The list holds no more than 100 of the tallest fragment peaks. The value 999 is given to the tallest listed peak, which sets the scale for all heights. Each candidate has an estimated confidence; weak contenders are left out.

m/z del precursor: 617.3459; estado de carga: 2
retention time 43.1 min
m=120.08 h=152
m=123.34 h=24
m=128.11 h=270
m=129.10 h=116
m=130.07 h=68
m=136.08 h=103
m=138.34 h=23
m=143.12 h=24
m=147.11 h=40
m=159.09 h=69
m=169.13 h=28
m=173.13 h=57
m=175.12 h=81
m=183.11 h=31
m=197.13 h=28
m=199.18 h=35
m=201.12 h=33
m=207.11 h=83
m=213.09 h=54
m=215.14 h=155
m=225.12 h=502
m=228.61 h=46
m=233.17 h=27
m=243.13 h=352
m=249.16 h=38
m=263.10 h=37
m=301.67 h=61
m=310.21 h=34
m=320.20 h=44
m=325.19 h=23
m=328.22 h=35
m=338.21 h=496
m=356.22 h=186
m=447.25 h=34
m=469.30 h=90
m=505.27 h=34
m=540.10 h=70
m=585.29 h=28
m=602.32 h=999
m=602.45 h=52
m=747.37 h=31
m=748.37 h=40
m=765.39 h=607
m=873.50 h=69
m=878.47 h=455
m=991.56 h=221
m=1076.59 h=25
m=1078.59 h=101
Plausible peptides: {"(ac)-LSILYPATTGR": 0.90}
Modifications: acetylation on the N-terminus; Calculated monoisotopic mass: 1232.6765 Da; Share of listed intensity explained: 79%; Bond coverage: 7 of 10; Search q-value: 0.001; Protein: Peroxiredoxin-6 (PRDX6, P30041); Position in protein: 145-155; Organism: Homo sapiens; Observed mass: 1232.677 Da; Stretches of unproven order: A7-G10
Annotation: 602.32 y6; 765.39 y7; 225.12 b2-H2O; 338.21 b3-H2O; 878.47 y8; 243.13 b2; 128.11 a1; 991.56 y9; 356.22 b3; 215.14 a2; 136.08 Imm-Y; 1078.59 y10; 469.30 b4; 175.12 y1; 301.67 y6 2+; 173.13 int SI-CO; 328.22 a3; 505.27 y5; 201.12 int SI; 183.11 int SI-H2O; 747.37 y7-H2O

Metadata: The material is from Homo sapiens. Experimental condition: strain: A431; treatment: BH3-mimetic cocktail (ABT-737 plus S63845); dose: 2.5 µM ABT-737, 0.5 µM S63845. Digestion of the proteins employed trypsin. The mass spectrometer used was Orbitrap Eclipse, with HCD as the fragmentation method.